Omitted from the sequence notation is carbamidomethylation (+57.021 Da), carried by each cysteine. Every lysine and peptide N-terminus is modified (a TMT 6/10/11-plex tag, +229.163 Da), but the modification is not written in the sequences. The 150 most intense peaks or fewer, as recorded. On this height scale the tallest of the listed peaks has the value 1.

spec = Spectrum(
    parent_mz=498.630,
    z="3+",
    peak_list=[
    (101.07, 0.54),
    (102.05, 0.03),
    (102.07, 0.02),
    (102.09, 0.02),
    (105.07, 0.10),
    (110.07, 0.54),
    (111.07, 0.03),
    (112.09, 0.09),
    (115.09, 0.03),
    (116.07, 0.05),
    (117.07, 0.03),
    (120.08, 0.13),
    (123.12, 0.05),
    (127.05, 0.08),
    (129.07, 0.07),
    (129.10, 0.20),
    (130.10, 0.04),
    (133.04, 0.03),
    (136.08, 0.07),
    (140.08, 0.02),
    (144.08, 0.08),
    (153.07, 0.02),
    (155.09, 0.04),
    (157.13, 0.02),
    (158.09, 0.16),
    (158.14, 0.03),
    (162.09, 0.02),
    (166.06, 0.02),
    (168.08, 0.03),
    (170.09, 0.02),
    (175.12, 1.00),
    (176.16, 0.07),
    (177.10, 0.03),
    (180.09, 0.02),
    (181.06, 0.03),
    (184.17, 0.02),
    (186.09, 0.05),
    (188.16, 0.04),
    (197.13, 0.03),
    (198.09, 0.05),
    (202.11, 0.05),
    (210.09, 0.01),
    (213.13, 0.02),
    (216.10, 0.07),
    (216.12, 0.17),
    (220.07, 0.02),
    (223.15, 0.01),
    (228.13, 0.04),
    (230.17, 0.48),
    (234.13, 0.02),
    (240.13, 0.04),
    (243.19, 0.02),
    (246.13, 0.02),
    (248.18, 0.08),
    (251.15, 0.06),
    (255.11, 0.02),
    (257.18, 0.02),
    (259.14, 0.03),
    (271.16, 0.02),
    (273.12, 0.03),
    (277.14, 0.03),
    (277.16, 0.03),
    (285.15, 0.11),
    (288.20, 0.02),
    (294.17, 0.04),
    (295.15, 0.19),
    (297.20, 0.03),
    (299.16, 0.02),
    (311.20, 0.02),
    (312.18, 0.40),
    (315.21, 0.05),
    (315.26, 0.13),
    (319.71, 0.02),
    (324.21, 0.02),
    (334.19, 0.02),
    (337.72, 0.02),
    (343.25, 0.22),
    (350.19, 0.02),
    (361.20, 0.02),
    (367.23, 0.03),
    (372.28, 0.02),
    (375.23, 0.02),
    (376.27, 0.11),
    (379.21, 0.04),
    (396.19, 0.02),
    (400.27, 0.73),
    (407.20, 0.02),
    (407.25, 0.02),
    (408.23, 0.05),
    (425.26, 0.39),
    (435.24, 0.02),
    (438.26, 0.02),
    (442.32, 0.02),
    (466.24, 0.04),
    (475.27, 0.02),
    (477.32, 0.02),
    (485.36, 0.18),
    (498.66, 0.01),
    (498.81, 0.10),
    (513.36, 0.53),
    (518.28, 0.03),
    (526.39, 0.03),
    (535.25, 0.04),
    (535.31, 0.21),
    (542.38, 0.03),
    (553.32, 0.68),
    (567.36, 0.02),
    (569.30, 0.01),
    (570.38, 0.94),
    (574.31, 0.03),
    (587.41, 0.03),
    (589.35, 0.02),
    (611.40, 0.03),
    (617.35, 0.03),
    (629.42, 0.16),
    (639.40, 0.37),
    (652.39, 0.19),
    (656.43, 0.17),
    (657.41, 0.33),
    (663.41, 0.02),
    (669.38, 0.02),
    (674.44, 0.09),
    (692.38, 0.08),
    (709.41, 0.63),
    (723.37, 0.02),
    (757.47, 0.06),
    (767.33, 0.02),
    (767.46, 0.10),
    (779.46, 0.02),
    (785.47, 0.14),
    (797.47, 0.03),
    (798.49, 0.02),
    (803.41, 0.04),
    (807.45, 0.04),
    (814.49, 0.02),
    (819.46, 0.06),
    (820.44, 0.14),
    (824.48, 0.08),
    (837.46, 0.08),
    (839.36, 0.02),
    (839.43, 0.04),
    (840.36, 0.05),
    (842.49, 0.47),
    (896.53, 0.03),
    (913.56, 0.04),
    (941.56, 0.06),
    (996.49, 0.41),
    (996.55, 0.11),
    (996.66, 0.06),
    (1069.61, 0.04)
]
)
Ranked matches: {"IGLGSQGVQIHR": 0.99}
Calculated mass: 1492.8677 Da; Matched intensity: 73%; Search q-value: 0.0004; From protein: DDHD domain-containing protein (NEMVEDRAFT_v1g166662, A7S5H0); Order taken from the database: none
Fragment assignments: 175.12: y1, 570.38: b4, 400.27: b2, 553.32: y4, 709.41: y6, 110.07: Imm-H, 101.07: Imm-Q, 513.36: b3, 230.17: tag ion, 842.49: b7, 312.18: y2, 425.26: y3, 639.40: b5-H2O, 657.41: b5, 343.25: b1, 535.31: y4-H2O, 652.39: y5, 295.15: y2-NH3, 485.36: a3, 158.09: y1-NH3, 629.42: a5, 820.44: y7-NH3, 785.47: b6, 315.26: a1, 285.15: QGV internal, 767.46: b6-H2O, 112.09: Imm-R-NH3, 824.48: b7-H2O, 837.46: y7, 692.38: y6-NH3, 216.10: SQ internal, 251.15: IH internal, 757.47: a6, 941.56: b8, 198.09: SQ-H2O internal, 408.23: y3-NH3, 186.09: QG internal, 379.21: QIH internal, 294.17: y2-H2O, 1069.61: b9, 913.56: a8, 228.13: VQ internal, 277.16: y4++, 273.12: GSQ internal, 111.07: Imm-H M+1, 542.38: a4, 255.11: GSQ-H2O internal, 372.28: a2, 814.49: a7, 102.07: Imm-Q M+1, 213.13: y3++, 407.25: y3-H2O, 223.15: IH-CO internal

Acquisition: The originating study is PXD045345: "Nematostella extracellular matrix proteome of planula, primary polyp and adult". Sample species: Nematostella vectensis. The sample: material: decellularized mesoglea (extracellular matrix). enzyme=trypsin. The experiment used Q Exactive as its mass spectrometer.